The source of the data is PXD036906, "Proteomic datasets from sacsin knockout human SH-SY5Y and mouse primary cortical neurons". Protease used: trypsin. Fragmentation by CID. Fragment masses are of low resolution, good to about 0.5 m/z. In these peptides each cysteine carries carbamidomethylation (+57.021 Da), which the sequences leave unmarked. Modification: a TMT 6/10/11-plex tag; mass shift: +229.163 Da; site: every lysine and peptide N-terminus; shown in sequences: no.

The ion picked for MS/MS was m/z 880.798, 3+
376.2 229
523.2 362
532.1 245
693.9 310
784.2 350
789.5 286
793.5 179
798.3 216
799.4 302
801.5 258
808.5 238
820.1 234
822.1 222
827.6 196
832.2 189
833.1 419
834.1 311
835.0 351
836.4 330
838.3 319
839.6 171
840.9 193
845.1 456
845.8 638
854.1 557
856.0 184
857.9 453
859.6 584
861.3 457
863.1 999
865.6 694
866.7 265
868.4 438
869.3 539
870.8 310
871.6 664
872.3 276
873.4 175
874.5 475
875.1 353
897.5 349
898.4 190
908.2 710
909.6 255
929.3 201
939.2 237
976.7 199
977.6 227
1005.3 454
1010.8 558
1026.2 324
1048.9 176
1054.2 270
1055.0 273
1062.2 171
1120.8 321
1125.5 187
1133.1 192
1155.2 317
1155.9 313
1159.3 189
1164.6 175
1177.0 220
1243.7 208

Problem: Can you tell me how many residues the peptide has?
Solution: 20 residues.

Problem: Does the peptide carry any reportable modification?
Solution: None to report.

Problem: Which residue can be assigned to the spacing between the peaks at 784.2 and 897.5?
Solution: The two peaks differ by 113.3; this matches leucine or isoleucine (L/I), residue mass 113.1.

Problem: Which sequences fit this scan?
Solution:
1. TPWGIIEVENLNHCEFALLR | 0.99

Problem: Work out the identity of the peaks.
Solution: 908.2: y7+; 523.2: y8++; 1159.3: y9+; 693.9: y11++; 872.3: y14++; 929.3: y15++; 1155.2: y19++; 784.2: b5+; 897.5: b6+; 1026.2: b7+; 1125.5: b8+; 798.3: b12++; 1120.8: b17++; 1177.0: b18++; 789.5: b12-H2O++; 898.4: b6+ isotope

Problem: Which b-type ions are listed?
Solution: b5, b6, b7, b8, b12, b17 and b18.